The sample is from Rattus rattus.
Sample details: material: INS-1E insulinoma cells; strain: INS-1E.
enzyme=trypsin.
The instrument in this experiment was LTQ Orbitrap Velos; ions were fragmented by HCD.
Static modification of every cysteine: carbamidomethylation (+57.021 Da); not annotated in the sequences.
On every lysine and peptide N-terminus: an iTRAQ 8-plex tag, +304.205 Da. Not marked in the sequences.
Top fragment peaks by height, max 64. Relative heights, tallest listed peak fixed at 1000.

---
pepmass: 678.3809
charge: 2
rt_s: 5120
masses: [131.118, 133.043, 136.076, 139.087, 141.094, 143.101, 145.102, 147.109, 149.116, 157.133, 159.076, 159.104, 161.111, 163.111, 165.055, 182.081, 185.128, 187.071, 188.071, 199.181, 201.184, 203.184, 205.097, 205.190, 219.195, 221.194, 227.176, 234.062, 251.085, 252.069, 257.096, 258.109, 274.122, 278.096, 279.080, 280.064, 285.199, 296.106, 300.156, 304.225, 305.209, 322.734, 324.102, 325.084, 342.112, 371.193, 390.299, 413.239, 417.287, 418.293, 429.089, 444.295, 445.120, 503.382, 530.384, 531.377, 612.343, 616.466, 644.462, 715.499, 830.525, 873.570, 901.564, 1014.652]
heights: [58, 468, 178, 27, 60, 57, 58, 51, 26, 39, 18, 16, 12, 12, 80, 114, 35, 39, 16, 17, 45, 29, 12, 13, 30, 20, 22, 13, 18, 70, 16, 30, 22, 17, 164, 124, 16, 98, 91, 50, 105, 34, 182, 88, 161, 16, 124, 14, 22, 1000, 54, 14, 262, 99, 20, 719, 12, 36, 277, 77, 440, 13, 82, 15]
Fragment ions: imm(C(cam)) (133.043), imm(Y) (136.076), internal LA-CO (157.133), internal AD-CO (159.076), y(1) (182.081), internal LA (185.128), internal AD (187.071), internal IL-CO (199.181), internal IL (227.176), internal ADA (258.109), internal LC (274.122), internal LAD (300.156), tag ion (305.209), y(2)-H2O (324.102), y(2) (342.112), internal LADA (371.193), a(1) (390.299), internal ILAD (413.239), b(1) (418.293), a(2) (503.382), b(2) (531.377), a(3) (616.466), b(3) (644.462), b(4) (715.499), b(5) (830.525), a(6) (873.570), b(6) (901.564), b(7) (1014.652)
Candidate: LILADALCY (99%)
Modified residues: only the fixed ones; Monoisotopic mass: 1354.7473 Da; Error: -0.1 ppm; Cleavage: one end was not made by the enzyme; Order not fixed by the main ion series: none